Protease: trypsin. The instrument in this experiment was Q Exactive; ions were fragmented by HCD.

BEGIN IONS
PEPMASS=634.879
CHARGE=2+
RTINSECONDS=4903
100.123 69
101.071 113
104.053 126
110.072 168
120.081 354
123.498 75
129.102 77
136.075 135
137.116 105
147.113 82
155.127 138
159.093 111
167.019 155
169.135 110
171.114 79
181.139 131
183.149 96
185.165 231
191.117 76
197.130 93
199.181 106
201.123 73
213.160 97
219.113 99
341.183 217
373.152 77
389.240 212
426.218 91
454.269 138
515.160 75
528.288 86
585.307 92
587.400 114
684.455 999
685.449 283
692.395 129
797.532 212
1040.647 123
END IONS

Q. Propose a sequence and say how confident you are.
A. MPGSVIPPPLVR(+6) [high, 99%]

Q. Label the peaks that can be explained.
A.
104.05 imm M
181.14 y1
341.18 internal PGSV
373.15 b4
454.27 internal PGSVI
585.31 b6
587.40 y5
684.46 y6
797.53 y7
1040.65 y10

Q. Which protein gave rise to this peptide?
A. Transcriptional repressor p66-alpha (GATAD2A, Q86YP4), residues 214 to 225.

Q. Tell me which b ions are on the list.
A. b4 and b6.